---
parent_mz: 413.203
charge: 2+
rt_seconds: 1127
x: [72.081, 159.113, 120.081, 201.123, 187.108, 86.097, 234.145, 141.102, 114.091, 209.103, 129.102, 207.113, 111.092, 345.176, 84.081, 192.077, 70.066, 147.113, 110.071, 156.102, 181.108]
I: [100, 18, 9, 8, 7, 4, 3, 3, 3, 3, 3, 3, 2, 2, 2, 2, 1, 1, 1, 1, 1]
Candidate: VSFEESK - 0.95
Molecular formula: C36H56N8O14
Monoisotopic mass: 824.3916 Da
Matched intensity: 81%
Protein: Large ribosomal subunit protein uL1 (rplA, A0A0B6AP25)
Annotation: 147.113 -> y1+, 234.145 -> y2+, 187.108 -> b2+, 129.102 -> y1-H2O+, 345.176 -> y3-H2O+, 159.113 -> a2+, 72.081 -> immonium V, 84.081 -> immonium K-NH3, 120.081 -> immonium F

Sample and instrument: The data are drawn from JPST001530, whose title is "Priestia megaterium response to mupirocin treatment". The sample was prepared from Priestia megaterium NBRC 15308 = ATCC 14581. Experimental condition: strain: NBRC 15308 (ATCC 14581). Proteins were digested with trypsin. Which instrument? Q Exactive.